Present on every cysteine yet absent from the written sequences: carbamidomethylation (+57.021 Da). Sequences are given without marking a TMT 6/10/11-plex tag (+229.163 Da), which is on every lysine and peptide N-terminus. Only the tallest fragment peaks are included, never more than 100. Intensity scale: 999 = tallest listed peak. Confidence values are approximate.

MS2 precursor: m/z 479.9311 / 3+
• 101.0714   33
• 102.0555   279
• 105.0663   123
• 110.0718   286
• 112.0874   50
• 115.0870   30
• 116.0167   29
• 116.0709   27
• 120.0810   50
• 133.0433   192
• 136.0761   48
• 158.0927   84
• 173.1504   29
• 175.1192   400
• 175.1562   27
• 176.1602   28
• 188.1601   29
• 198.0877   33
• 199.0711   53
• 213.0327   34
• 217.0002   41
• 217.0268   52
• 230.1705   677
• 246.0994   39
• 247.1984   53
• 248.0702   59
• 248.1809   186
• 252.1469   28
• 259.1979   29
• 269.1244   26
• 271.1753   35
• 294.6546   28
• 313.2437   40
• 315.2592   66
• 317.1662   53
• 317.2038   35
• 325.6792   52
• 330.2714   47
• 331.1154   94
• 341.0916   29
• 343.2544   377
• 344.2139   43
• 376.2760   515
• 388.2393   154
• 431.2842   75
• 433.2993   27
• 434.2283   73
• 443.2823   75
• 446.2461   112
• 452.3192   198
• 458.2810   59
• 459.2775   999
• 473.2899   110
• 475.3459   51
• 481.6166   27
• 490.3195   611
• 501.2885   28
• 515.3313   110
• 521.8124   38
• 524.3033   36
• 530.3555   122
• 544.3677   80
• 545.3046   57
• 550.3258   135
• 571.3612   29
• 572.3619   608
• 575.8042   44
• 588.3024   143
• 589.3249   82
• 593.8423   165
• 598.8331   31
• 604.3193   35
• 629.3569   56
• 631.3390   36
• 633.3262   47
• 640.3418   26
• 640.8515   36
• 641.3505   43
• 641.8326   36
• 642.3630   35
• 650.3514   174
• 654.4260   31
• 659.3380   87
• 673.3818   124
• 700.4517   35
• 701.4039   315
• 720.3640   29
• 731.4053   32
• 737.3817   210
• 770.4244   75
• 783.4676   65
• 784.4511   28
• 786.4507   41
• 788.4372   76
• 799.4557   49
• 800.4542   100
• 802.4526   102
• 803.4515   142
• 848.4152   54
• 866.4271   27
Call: SAAIESCNK, probability 99%
Calculated mass: 1436.7699 Da | Mass error: +1.1 ppm | Intensity explained: 50% | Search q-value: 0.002 | Protein: Peptidyl-prolyl cis-trans isomerase FKBP4 (Fkbp4, Q9QVC8) | Precursor neutral mass: 1436.771 Da | Residues whose order the peaks leave open: none
Fragment matches: {"imm E": 102.0555, "imm C(cam)": 133.0433, "whole tag": 230.1705, "y3-NH3 2+": 317.1662, "b1": 317.2038, "y3 2+": 325.6792, "y1": 376.2760, "b2": 388.2393, "a3": 431.2842, "b3": 459.2775, "y2-NH3": 473.2899, "y2": 490.3195, "a4": 544.3677, "b4": 572.3619, "y3-NH3": 633.3262, "y3": 650.3514, "b5": 701.4039, "y4": 737.3817, "b6-H2O": 770.4244, "b6": 788.4372, "y5-H2O": 848.4152, "y5": 866.4271}

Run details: Sample from Rattus norvegicus. Sample details: material: adenohypophysis; multiplexed conditions: negative control and GnRH (gonadorelin) treated. Enzyme: trypsin. Fragment spectra were generated by HCD and measured on Q Exactive HF.